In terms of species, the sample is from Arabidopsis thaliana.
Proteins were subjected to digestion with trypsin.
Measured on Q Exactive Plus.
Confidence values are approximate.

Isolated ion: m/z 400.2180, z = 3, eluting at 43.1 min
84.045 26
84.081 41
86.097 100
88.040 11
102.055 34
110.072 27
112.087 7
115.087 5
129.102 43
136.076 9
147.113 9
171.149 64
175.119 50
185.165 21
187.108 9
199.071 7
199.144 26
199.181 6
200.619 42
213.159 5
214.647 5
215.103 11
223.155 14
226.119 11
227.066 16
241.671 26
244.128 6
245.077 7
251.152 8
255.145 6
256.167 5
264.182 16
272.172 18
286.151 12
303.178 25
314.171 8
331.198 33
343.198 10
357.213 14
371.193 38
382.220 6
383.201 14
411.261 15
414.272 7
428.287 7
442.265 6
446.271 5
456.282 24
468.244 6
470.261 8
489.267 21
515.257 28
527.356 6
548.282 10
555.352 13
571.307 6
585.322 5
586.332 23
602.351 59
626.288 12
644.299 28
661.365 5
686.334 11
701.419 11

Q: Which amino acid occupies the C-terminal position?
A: Arginine (R)

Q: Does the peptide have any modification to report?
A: Modifications to report: none.

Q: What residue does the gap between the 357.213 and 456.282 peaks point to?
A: For a gap of 99.069, the match is valine (V), with residue mass 99.068.

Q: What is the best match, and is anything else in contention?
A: IKDVVEDPQR
Confidence in the match: almost certain

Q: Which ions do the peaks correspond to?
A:
mz,ion
84.045,imm E-18
84.081,imm K-17
86.097,imm L/I
88.040,imm D
102.055,imm E
112.087,imm R-17
175.119,y1
200.619,y3^2
286.151,y2-17
303.178,y2
314.171,int(DVV)
343.198,int(KDV)
357.213,b3
382.220,y3-18
383.201,y3-17
428.287,a4
442.265,int(KDVV)
456.282,b4
515.257,y4
527.356,a5
555.352,b5
626.288,y5-18
644.299,y5

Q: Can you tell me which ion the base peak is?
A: It is imm L/I at m/z 86.097: the immonium ion of leucine or isoleucine.

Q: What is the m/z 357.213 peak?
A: The peak at m/z 357.213 is assigned to b3, which represents the first 3 residues (IKD), charge 1+.